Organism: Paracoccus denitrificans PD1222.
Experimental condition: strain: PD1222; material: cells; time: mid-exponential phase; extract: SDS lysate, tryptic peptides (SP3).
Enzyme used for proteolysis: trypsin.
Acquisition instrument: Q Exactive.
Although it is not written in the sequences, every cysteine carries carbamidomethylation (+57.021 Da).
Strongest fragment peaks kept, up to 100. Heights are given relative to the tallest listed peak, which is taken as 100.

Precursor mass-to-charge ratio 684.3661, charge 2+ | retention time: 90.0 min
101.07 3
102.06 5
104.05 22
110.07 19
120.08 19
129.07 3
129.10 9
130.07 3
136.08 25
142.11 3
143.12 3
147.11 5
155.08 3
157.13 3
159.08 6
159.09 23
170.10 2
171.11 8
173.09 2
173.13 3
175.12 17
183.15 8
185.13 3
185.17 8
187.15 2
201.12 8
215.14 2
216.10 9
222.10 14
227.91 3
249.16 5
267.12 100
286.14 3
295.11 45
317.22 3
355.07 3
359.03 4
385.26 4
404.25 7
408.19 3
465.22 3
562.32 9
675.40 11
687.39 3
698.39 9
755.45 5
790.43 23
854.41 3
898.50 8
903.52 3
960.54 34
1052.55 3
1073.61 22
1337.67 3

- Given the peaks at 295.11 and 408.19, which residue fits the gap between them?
  The spacing comes out at 113.08. That corresponds to leucine or isoleucine (L/I), residue mass 113.08.

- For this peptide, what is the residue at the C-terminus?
  K, lysine.

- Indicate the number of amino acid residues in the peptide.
  The peptide has 13 residues.

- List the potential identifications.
  MYLGIDLGTSGIK
Confidence in the match: very strong, 99%

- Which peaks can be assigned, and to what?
  104.05 Imm-M, 129.10 y(1)-H2O, 136.08 Imm-Y, 143.12 LG-CO internal, 147.11 y(1), 159.08 GT internal, 171.11 LG internal, 267.12 a(2), 286.14 GID internal, 295.11 b(2), 317.22 y(3), 404.25 y(4), 408.19 b(3), 465.22 b(4), 562.32 y(6), 675.40 y(7), 790.43 y(8), 903.52 y(9), 960.54 y(10), 1073.61 y(11)

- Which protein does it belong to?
  Xylulose kinase (xylB, A1B410), residues 1 to 13.

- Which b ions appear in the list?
  b2, b3 and b4.

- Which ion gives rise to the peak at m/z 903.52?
  The ion y(9) accounts for m/z 903.52: the last 9 residues (IDLGTSGIK), charge 1+.

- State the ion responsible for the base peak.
  Identity of m/z 267.12: a(2) - the first 2 residues (MY), charge 1+, minus CO.